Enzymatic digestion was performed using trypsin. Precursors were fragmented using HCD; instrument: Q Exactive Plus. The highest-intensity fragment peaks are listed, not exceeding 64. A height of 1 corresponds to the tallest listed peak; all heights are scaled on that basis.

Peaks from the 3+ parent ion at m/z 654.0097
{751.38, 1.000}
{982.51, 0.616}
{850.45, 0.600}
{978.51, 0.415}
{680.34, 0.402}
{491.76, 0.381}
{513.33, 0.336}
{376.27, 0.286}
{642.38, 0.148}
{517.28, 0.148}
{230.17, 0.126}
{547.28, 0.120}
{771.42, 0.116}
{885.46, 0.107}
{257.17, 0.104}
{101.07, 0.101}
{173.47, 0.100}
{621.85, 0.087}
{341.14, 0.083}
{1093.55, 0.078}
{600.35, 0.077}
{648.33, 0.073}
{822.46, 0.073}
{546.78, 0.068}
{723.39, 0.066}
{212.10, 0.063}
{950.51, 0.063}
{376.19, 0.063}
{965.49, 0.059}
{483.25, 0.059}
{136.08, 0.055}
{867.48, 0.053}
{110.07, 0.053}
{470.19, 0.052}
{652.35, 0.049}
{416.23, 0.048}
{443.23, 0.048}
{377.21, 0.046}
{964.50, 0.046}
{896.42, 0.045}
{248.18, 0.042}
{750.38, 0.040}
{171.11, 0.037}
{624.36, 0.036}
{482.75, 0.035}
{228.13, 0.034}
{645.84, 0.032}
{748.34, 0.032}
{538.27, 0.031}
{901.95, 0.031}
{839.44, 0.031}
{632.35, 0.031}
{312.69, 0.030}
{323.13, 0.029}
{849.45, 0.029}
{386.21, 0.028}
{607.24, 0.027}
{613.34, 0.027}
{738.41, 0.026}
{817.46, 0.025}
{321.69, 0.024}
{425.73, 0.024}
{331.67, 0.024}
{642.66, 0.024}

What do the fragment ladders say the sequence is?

The precursor m/z of 654.0097 at charge 3+ translates to a neutral mass of 1959.007 Da.

Start at 19.018 (water plus a proton) and follow the y series from the C-terminus:
y1 376.27: +357.25 = K(+229.16)
y2 513.33: +137.06 = H
y3 642.38: +129.05 = E
y4 771.42: +129.04 = E
y5 885.46: +114.04 = N
y6 982.51: +97.05 = P
Remaining mass between the last y ion and MH+: 977.50 = a gap, left open

In the b series, reading runs from the N-terminus and begins at a proton (1.007):
b? 416.23: +415.22 = tentatively W, or A + D, or E + G, after taking off the terminal +229.16, order unknown
b? 517.28: +101.05 = T
b? 680.34: +163.06 = Y
b? 751.38: +71.04 = A
b? 850.45: +99.07 = V
b? 978.51: +128.06 = Q

From these steps alone: [415.22]TYAVQPNEEHK[TMT6plex].

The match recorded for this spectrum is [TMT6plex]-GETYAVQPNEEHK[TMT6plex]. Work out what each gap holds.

[TMT6plex]-GE accounts for the 415.22 gap (calc. 415.227).
The whole peptide comes to 1959.010 Da, against 1959.007 measured.

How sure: very high
Assignments: 751.38: b(5); 982.51: y(6); 850.45: b(6); 978.51: b(7); 680.34: b(4); 491.76: y(6)++; 513.33: y(2); 376.27: y(1); 642.38: y(3); 517.28: b(3); 230.17: cleaved tag; 547.28: y(7)-NH3++; 771.42: y(4); 885.46: y(5); 257.17: y(2)++; 101.07: imm. Q; 341.14: internal PNE; 1093.55: y(7)-NH3; 648.33: p-NH3+++; 822.46: a(6); 546.78: y(7)-H2O++; 723.39: a(5); 212.10: internal PN; 950.51: a(7); 965.49: y(6)-NH3; 483.25: y(6)-NH3++; 136.08: imm. Y; 110.07: imm. H; 470.19: internal PNEE; 652.35: a(4); 416.23: b(2); 443.23: y(5)++; 377.21: y(4)-H2O++; 964.50: y(6)-H2O; 171.11: internal AV; 624.36: y(3)-H2O; 482.75: y(6)-H2O++; 228.13: internal VQ; 312.69: y(3)-H2O++; 323.13: internal PNE-H2O; 386.21: y(4)++; 607.24: internal PNEEH; 321.69: y(3)++